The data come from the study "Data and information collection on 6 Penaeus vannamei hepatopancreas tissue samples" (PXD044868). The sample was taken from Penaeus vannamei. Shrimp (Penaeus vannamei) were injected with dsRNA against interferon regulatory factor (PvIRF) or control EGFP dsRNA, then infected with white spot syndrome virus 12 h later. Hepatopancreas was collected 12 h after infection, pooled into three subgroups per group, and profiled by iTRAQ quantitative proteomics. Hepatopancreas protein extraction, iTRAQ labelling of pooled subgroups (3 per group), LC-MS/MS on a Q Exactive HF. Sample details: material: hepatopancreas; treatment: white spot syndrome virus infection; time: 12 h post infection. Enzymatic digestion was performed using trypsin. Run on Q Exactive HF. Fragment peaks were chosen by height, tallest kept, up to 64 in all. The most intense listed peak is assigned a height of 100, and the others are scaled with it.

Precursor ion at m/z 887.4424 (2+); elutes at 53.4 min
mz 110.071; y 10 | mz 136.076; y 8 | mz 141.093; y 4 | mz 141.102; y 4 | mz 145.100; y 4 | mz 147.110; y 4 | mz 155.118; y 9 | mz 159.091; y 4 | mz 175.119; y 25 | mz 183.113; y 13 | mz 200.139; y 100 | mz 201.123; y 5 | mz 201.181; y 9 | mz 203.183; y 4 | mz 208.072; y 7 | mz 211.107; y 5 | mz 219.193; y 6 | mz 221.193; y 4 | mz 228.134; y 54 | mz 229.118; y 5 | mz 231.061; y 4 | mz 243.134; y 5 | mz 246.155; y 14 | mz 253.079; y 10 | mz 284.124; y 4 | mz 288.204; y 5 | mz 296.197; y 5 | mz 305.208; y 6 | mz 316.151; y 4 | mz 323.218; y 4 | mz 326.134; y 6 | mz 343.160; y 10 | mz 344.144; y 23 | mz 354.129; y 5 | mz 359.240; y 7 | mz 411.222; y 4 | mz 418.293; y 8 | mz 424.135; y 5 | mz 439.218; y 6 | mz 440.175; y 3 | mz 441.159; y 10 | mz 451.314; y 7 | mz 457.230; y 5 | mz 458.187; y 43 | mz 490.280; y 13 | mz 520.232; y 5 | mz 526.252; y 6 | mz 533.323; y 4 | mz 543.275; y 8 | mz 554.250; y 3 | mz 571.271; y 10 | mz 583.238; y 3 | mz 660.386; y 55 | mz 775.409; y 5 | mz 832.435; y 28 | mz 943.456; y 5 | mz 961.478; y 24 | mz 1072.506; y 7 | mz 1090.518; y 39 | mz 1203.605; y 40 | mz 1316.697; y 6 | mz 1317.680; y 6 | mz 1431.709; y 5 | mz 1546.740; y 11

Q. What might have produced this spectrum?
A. NIDDIIEEGDGIMIAR (prob. 99%)

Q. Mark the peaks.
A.
y1: 175.119
a2: 200.139
int(ID-CO): 201.123
b2-NH3: 211.107
b2: 228.134
int(ID): 229.118
int(DD): 231.061
int(IE): 243.134
y2: 246.155
b3-NH3: 326.134
b3: 343.160
int(IDD): 344.144
y3: 359.240
b4-H2O: 440.175
b4-NH3: 441.159
int(IDDI): 457.230
b4: 458.187
y4: 490.280
a5: 543.275
b5-NH3: 554.250
b5: 571.271
y6: 660.386
y7: 775.409
y8: 832.435
y9-H2O: 943.456
y9: 961.478
y10-H2O: 1072.506
y10: 1090.518
y11: 1203.605
y12: 1316.697
y13: 1431.709
y14: 1546.740